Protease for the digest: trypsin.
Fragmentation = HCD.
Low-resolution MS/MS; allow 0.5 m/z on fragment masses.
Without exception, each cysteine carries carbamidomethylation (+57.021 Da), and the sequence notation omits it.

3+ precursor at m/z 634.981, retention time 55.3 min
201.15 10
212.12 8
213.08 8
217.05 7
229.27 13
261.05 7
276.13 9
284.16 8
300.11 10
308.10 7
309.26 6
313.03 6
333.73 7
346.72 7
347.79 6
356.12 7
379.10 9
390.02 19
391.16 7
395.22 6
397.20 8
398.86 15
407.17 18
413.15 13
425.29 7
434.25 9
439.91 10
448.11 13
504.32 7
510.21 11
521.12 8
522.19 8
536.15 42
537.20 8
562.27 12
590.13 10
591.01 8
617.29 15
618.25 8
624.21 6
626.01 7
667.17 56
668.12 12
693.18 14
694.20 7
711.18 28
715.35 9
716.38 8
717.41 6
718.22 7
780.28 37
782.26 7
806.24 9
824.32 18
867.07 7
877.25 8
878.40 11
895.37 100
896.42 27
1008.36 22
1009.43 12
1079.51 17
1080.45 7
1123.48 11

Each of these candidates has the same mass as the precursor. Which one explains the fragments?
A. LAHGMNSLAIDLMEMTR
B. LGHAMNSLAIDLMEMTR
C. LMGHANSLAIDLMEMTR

B, sequence LGHAMNSLAIDLMEMTR. Matched b and y ions: 22 for A, 24 for B and 21 for C.

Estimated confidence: 0.99
Assignments:
y2: 276.13
y3: 407.17
y4: 536.15
y5: 667.17
y6: 780.28
y9: 1079.51
y15^2+: 867.07
b3: 308.10
b4: 379.10
b5: 510.21
b6: 624.21
b7: 711.18
b7^2+: 356.12
b8: 824.32
b8^2+: 413.15
b11: 1123.48
b11^2+: 562.27
b7-18: 693.18
b9^2+ or y7^2+: 448.11
y7-18 or b9-18: 877.25
y8 or b10: 1008.36
y4 isotope: 537.20
y5 isotope: 668.12
y9 isotope: 1080.45